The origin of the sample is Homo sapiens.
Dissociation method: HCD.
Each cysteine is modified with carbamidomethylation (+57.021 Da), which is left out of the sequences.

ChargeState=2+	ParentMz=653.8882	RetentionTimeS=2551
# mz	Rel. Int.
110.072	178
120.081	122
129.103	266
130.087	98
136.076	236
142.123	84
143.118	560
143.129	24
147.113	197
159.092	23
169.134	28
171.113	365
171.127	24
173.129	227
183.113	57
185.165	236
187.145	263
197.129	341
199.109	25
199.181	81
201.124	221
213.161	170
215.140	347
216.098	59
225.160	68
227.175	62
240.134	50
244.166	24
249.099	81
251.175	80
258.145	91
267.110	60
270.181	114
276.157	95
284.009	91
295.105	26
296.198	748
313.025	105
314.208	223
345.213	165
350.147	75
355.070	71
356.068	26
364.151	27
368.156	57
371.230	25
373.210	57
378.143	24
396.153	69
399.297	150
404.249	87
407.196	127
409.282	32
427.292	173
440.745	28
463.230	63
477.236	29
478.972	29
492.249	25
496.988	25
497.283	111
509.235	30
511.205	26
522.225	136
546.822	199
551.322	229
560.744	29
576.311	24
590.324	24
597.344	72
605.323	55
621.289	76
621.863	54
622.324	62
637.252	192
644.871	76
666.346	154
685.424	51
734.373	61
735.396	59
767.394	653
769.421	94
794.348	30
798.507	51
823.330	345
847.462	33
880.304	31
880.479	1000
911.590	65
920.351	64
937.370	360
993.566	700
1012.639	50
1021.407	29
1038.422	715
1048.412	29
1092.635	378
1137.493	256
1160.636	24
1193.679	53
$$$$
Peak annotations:
- y7, 880.479
- b3-H2O, 296.198
- y8, 993.566
- y6, 767.394
- y9, 1092.635
- b2, 215.140
- b2-H2O, 197.129
- y1-H2O, 129.103
- a2, 187.145
- int VI-CO, 185.165
- y4, 551.322
- int TV-CO, 173.129
- b3, 314.208
- int TV, 201.124
- y9^2, 546.822
- y1, 147.113
- b4, 427.292
- int VI, 213.161
- y5, 666.346
- a4, 399.297
- imm F, 120.081
- y8^2, 497.283
- y1-NH3, 130.087
- y2, 276.157
- y2-H2O, 258.145
- y3, 404.249
- int II-CO, 199.181
- y10^2, 597.344
- int II, 227.175
- int TV-H2O, 183.113
- y10, 1193.679
- b4-H2O, 409.282
- int ITDF, 477.236
- y7^2, 440.745
- int TDF, 364.151
- int TDFK, 492.249
Best candidate: LTVIITDFKEK - high, 99%
Precursor error: +5.7 ppm; Protein match: YY1-associated factor 2 (YAF2, Q8IY57); Protein positions: 123-133; Taxon: Homo sapiens; Neutral mass: 1305.762 Da; Order taken from the database: none